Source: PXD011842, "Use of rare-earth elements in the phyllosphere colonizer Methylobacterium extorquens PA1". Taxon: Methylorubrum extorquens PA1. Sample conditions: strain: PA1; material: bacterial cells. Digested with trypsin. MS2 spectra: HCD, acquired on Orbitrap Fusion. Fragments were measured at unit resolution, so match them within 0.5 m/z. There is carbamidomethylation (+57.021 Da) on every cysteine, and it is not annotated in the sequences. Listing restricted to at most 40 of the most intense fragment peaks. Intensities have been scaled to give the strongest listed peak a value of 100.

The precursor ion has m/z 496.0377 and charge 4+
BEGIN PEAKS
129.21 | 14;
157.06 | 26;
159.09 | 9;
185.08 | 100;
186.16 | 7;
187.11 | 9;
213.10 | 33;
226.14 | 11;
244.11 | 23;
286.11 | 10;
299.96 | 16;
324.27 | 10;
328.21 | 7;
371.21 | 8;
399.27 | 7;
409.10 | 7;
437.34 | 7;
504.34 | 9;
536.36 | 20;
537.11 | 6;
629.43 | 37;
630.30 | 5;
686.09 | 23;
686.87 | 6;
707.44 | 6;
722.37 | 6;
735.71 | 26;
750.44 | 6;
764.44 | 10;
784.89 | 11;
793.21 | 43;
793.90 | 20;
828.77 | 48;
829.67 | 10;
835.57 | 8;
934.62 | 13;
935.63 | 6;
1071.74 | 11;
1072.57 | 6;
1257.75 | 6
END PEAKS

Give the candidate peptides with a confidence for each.
LVLADVLWHVQATYKPK
Conf.: 0.99

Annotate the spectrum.
244.11 (y2), 187.11 (y3++), 707.44 (y6), 835.57 (y7), 1071.74 (y9), 536.36 (y9++), 1257.75 (y10), 629.43 (y10++), 686.09 (y11++), 735.71 (y12++), 793.21 (y13++), 828.77 (y14++), 213.10 (b2), 129.21 (y1-H2O), 226.14 (y2-H2O), 185.08 (a2), 934.62 (y8 or y16++), 159.09 (W immonium), 1072.57 (y9 13C)

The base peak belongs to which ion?
m/z 185.08: a2, the first 2 residues (LV), charge 1+, minus CO.